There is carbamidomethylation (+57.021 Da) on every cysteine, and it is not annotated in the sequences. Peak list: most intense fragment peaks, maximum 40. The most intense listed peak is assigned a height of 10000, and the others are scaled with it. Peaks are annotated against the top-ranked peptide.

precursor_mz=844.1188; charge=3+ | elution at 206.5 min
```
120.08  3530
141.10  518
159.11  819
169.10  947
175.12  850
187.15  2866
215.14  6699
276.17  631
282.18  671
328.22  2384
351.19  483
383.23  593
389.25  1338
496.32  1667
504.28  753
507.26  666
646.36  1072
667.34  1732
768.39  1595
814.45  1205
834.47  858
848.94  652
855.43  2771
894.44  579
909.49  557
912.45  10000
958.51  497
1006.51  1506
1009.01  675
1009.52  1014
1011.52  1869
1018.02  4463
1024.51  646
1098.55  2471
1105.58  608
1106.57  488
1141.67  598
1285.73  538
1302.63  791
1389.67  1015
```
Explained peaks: 175.12 (y1 +R) | 276.17 (y2 +T) | 389.25 (y3 +I) | 504.28 (y4 +D) | 667.34 (y5 +Y) | 768.39 (y6 +T) | 855.43 (y7 +S) | 912.45 (y8 +G) | 1011.52 (y9 +V) | 1098.55 (y10 +S) | 1302.63 (y12 +GF) | 1389.67 (y13 +S) | 848.94 (y16^2+ +PPI) | 1018.02 (y20^2+) | 215.14 (b2 +TL) | 328.22 (b3 +L) | 496.32 (b5 +PA) | 834.47 (b9) | 1141.67 (b12 +PPI) | 1285.73 (b14 +SG) | 894.44 (y8-H2O) | 1009.01 (y20-H2O^2+) | 187.15 (a2) | 141.10 (int. PA-CO) | 169.10 (int. PA) | 282.18 (int. LPA) | 507.26 (int. PAPPSG) | 120.08 (immonium F) | 1009.52 (y20-H2O^2+ isotope)
Top candidate: TLLPAPPSGPPISGFSVGSTYDITR
How sure: very strong
Chemical formula: C115H180N28O36
Theoretical neutral mass: 2529.3115 Da
Mass error: +9.1 ppm
Explained intensity: 87%
Cleavages seen: 17 of 24
Protein match: Protein PRRC1 (PRRC1, Q96M27)
Position in protein: 119-143
Protein's organism: Homo sapiens

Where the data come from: This one is from Homo sapiens. Recorded for this sample: method: Q Exactive, LC-MS/MS. Which fragmentation method? HCD.